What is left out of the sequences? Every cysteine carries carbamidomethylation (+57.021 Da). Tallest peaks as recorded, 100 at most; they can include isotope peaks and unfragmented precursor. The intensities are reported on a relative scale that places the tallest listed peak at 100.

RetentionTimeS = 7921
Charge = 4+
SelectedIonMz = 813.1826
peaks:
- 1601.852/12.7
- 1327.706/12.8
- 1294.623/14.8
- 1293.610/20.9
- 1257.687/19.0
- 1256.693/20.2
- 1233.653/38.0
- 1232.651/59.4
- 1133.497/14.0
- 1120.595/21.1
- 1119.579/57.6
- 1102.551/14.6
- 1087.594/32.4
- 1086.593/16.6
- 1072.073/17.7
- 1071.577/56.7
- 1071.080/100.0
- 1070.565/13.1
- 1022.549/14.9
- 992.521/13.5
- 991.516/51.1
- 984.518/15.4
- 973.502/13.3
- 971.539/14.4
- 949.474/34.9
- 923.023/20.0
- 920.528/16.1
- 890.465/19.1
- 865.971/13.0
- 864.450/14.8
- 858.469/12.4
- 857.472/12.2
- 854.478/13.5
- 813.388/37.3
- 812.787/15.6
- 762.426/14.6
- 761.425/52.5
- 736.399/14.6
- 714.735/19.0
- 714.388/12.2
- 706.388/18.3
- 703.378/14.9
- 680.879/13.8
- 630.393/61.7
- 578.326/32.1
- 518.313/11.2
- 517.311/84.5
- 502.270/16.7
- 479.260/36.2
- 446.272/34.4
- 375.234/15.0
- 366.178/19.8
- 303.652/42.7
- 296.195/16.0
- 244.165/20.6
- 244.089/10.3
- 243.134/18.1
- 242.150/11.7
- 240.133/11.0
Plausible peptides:
* LDHIVQQDQSELLEIQKLQTEMLAAISR - confident
Modifications: none
Calculated monoisotopic mass: 3248.7075 Da
Precursor error: -1.9 ppm
Intensity explained: 56%
Bond coverage: 17 of 27
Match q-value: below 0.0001
Protein: DUF1003 domain-containing protein (IGS65_001795, A0AAX1K3G9)
Protein positions: 205-232
Protein's organism: Streptococcus mutans
Precursor neutral mass: 3248.701 Da
Stretches of unproven order: L1-H3, Q7-D8, Q9-E11, E14-Q16, I26-R28
Interpreted peaks:
b4^2	240.133
int. IQ	242.150
int. EL	243.134
b3	366.178
y3	375.234
y4	446.272
b4	479.260
y5	517.311
y5 iso1	518.313
b5	578.326
y6	630.393
y12^2	680.879
b6	706.388
y13-NH3^2	736.399
y7	761.425
y7 iso1	762.426
y15-NH3^2	857.472
y15^2	865.971
y8	890.465
b8	949.474
y9-H2O	973.502
y9	991.516
y9 iso1	992.521
y10-NH3	1102.551
y10	1119.579
y11	1232.651
y11 iso1	1233.653
b11	1293.610
b11 iso1	1294.623
y23-H2O^2	1327.706

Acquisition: This one is from Streptococcus mutans serotype C. Proteins were cut into peptides with trypsin. Acquired on Q Exactive HF.